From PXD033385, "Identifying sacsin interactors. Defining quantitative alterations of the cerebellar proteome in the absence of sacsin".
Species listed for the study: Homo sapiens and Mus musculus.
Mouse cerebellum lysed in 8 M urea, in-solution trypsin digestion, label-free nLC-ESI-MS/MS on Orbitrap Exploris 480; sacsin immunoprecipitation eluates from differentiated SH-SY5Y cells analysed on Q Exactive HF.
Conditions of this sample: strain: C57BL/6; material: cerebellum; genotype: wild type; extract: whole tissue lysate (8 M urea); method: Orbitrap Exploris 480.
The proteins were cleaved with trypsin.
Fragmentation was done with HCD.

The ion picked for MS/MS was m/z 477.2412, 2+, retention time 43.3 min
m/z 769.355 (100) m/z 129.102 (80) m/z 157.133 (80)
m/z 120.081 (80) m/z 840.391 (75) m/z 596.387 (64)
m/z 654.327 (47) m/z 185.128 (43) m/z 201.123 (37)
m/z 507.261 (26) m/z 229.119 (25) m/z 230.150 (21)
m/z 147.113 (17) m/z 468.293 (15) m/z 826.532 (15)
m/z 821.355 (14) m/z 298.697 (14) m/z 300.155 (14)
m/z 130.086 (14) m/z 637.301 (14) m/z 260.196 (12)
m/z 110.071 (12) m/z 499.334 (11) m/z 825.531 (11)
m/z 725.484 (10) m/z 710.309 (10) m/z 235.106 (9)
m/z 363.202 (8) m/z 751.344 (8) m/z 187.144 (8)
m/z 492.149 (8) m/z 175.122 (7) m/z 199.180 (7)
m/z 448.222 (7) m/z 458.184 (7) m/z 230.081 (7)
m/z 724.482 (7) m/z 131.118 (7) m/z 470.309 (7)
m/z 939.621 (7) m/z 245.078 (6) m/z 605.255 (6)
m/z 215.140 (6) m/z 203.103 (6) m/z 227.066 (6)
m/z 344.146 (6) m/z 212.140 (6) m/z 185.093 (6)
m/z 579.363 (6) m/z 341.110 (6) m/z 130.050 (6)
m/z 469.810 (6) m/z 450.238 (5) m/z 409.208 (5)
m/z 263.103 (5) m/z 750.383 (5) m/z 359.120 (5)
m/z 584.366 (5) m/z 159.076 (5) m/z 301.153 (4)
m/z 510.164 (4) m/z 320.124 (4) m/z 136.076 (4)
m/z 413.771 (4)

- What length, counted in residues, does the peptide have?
  A total of 9 residues.

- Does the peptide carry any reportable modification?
  None to report.

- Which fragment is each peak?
  147.113 y1 +K, 260.196 y2 +L, 363.202 y3 +C, 450.238 y4 +S, 507.261 y5 +G, 654.327 y6 +F, 769.355 y7 +D, 840.391 y8 +A, 185.128 b2 +LA, 300.155 b3 +D, 129.102 y1-H2O, 130.086 y1-NH3, 637.301 y6-NH3, 751.344 y7-H2O, 157.133 a2, 235.106 internal DF-CO, 263.103 internal DF, 320.124 internal DFG, 120.081 imm(F)

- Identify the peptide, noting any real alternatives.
  LADFGSCLK
Reliability: 0.99

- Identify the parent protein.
  Myotonin-protein kinase (DMPK, Q09013, Homo sapiens), residues 211 to 219 (shared; other genes: 5).

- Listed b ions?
  b2 and b3.

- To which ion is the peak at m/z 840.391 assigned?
  The peak at m/z 840.391 is the ion y8, which here means the last 8 residues (ADFGSCLK), charge 1+.

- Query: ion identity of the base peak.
  That's y7 at m/z 769.355, in other words the last 7 residues (DFGSCLK), charge 1+.